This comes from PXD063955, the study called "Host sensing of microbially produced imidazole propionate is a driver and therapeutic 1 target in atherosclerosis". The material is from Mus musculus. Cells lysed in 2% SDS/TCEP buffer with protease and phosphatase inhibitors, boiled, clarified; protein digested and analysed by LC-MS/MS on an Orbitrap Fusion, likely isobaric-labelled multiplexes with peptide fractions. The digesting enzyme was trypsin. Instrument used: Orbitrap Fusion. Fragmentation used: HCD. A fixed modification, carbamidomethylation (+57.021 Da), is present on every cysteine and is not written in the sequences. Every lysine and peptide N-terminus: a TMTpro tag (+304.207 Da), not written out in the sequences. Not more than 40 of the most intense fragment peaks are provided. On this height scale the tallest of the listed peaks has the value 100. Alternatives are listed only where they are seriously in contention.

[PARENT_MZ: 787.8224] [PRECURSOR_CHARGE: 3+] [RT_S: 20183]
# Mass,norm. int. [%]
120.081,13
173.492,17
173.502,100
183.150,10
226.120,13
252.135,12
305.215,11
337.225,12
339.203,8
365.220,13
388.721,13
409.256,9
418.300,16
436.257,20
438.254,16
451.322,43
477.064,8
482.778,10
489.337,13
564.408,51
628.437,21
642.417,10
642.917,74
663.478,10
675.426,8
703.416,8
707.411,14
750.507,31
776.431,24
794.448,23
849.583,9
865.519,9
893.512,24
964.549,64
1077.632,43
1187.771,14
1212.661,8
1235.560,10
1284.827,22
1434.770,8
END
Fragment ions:
451.322  y1
564.408  y2
663.478  y3
750.507  y4
849.583  y5
1187.771  y9
1284.827  y10
642.917  y10^2
489.337  b2
707.411  b4
794.448  b5
893.512  b6
964.549  b7
1077.632  b8
776.431  b5-H2O
865.519  a6
252.135  PPG internal
339.203  PGLA internal
365.220  LPPG internal
436.257  PPGLA internal
305.215  whole tag
Candidate sequences:
* ALSMSVALPPGLAVSVLK | high
Monoisotopic mass: 2360.4362 Da
Error: +3.9 ppm
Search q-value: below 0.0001
Organism: Mus musculus